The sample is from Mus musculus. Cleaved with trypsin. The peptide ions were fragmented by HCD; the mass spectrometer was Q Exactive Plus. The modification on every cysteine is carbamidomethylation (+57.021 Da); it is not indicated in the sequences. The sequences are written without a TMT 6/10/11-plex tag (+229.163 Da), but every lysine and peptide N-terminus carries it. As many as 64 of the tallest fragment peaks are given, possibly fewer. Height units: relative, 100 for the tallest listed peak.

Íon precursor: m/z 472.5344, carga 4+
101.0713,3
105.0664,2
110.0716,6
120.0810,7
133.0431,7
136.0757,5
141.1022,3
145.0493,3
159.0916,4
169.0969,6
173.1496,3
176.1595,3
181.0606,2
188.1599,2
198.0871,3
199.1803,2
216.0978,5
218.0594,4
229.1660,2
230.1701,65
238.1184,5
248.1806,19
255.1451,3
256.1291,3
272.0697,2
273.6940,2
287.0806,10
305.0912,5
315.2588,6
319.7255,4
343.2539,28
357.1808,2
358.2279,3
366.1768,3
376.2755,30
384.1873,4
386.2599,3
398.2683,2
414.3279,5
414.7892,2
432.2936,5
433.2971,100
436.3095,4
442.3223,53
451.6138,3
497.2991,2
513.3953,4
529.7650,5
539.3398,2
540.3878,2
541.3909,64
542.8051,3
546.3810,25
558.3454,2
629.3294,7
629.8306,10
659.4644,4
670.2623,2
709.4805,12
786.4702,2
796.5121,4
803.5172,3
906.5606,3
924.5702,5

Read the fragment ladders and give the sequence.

With a charge of 4+, the precursor at m/z 472.5344 amounts to 1886.108 Da as a neutral molecule.

Reading the y ions from the C-terminus, with water plus a proton (19.018) as the start:
y1 376.2755: +357.2577 = K(+229.16)
y2 433.2971: +57.0216 = G
y3 546.3810: +113.0839 = L/I
y4 659.4644: +113.0834 = L/I
y6 803.5172: +144.0528 = possibly G + S
The gap from the last y ion to the whole peptide (MH+) is 1083.60, which corresponds to a stretch that the mass alone does not identify

b series, N-terminal end first, starting from the mass of a proton (1.007):
b1 343.2539: +342.2466 = L/I with the terminal +229.16
b2 442.3223: +99.0684 = V
b3 541.3909: +99.0686 = V
b5 709.4805: +168.0896 = possibly A + P
b6 796.5121: +87.0316 = S
b7 924.5702: +128.0581 = Q

Between the cleavages of b 924.5702 and y 803.5172, by the precursor mass: 160.04 = C(+57.02)

So far the sequence reads LVV[gap 168.0896]SQC[gap 144.0528]LLGK, with masses in place of the unread parts. Any L could be I.

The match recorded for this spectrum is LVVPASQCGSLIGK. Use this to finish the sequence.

Gap 168.0896 -> PA (168.090)
Gap 144.0528 -> GS (144.053)
The peptide's calculated mass is 1886.106 Da.

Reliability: 99%
Peak identities: [(101.0713, "immonium Q"), (133.0431, "immonium C(cam)"), (141.1022, "PA-28 internal"), (169.0969, "PA internal"), (198.0871, "SQ-18 internal"), (216.0978, "SQ internal"), (218.0594, "CG internal"), (230.1701, "intact tag"), (238.1184, "PAS-18 internal"), (256.1291, "PAS internal"), (273.6940, "y3^2"), (287.0806, "CGS-18 internal"), (305.0912, "CGS internal"), (315.2588, "a1"), (343.2539, "b1"), (376.2755, "y1"), (384.1873, "PASQ internal"), (414.3279, "a2"), (433.2971, "y2"), (442.3223, "b2"), (513.3953, "a3"), (541.3909, "b3"), (546.3810, "y3"), (659.4644, "y4"), (709.4805, "b5"), (796.5121, "b6"), (803.5172, "y6"), (906.5606, "b7-18"), (924.5702, "b7")]